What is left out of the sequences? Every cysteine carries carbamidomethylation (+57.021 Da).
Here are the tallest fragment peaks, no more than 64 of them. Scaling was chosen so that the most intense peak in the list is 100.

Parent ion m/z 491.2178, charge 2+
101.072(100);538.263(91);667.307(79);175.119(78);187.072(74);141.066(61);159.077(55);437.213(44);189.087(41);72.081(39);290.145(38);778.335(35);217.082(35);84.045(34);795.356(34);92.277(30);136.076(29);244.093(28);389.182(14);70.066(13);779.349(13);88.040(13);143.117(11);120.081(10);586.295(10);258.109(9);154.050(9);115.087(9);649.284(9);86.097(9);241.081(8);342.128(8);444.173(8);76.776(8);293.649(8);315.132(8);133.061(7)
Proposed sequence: ADQETFDR
Match confidence: near certain, 99%
Mods: none | Molecular formula: C40H60N12O17 | Monoisotopic mass: 980.4199 Da | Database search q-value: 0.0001 | From protein: Fucoxanthin chlorophyll a/c protein 6 (Lhcf6, B8BX92) | Protein positions: 54-61 | Order not fixed by the main ion series: A1-D2
Ion assignments: Q immonium = 101.072, y4 = 538.263, y5 = 667.307, y1 = 175.119, b2 = 187.072, a2 = 159.077, y3 = 437.213, y2 = 290.145, y6-NH3 = 778.335, E-H2O immonium = 84.045, y6 = 795.356, DQ internal = 244.093, y6-H2O^2 = 389.182, D immonium = 88.040, F immonium = 120.081, QE internal = 258.109, y5-H2O = 649.284, b4 = 444.173, b3 = 315.132

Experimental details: The study asks how marine diatoms respond at the proteome level to scarce zinc and cobalt, and identifies two Zn/Co responsive proteins (ZCRP-A and ZCRP-B). In this dataset, Thalassiosira pseudonana cultures grown with added zinc (no cobalt) or with a range of added cobalt (no zinc) were analysed by label-free global proteomics. Recorded for this sample: organism: Thalassiosira pseudonana; strain: CCMP1335; material: whole cells; treatment: zinc added (no cobalt); time: log phase; medium: EDTA-buffered trace metal seawater medium. Proteolytic enzyme: trypsin. Acquisition instrument: Q Exactive.